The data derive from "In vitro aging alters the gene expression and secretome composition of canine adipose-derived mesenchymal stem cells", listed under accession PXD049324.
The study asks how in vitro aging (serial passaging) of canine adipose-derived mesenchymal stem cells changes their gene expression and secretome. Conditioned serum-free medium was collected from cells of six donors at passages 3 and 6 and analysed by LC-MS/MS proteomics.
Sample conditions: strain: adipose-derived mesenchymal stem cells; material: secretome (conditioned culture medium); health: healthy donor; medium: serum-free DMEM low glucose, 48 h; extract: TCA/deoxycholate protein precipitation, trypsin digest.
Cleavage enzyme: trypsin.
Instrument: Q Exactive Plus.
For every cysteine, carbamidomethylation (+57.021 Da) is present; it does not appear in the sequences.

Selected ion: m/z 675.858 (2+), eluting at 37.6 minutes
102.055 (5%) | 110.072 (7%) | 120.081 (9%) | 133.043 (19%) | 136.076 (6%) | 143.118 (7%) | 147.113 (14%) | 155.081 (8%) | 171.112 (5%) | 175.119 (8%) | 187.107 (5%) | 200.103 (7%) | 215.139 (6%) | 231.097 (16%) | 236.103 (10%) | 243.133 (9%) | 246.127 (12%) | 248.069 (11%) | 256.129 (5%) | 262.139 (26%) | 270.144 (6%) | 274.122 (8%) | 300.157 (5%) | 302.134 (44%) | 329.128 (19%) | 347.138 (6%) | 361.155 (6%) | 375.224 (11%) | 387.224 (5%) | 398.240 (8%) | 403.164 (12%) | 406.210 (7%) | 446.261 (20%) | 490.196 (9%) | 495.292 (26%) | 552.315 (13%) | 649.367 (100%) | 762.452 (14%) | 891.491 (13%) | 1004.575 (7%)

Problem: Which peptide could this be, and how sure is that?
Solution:
1. VSCLEIPGPPGPK [firm]

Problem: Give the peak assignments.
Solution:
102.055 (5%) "immonium E" | 110.072 (7%) "?" | 120.081 (9%) "?" | 133.043 (19%) "immonium C(cam)" | 136.076 (6%) "?" | 143.118 (7%) "?" | 147.113 (14%) "y1" | 155.081 (8%) "int PG" | 171.112 (5%) "?" | 175.119 (8%) "?" | 187.107 (5%) "b2" | 200.103 (7%) "?" | 215.139 (6%) "int LE-CO" | 231.097 (16%) "?" | 236.103 (10%) "?" | 243.133 (9%) "int LE" | 246.127 (12%) "int CL-CO" | 248.069 (11%) "int SC" | 256.129 (5%) "?" | 262.139 (26%) "?" | 270.144 (6%) "?" | 274.122 (8%) "int CL" | 300.157 (5%) "?" | 302.134 (44%) "?" | 329.128 (19%) "b3-H2O" | 347.138 (6%) "b3" | 361.155 (6%) "int SCL" | 375.224 (11%) "?" | 387.224 (5%) "?" | 398.240 (8%) "y4" | 403.164 (12%) "int CLE" | 406.210 (7%) "int PGPPG" | 446.261 (20%) "?" | 490.196 (9%) "int SCLE" | 495.292 (26%) "y5" | 552.315 (13%) "y6" | 649.367 (100%) "y7" | 762.452 (14%) "y8" | 891.491 (13%) "y9" | 1004.575 (7%) "y10"

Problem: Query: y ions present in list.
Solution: y1, y4, y5, y6, y7, y8, y9 and y10.

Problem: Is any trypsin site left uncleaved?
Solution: It has none.

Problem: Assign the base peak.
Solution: m/z 649.367 is y7: the last 7 residues (PGPPGPK), charge 1+.

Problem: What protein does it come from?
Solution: Collagen alpha-2(VI) chain (COL6A2, A0A8C0T5Q7), residues 256 to 268.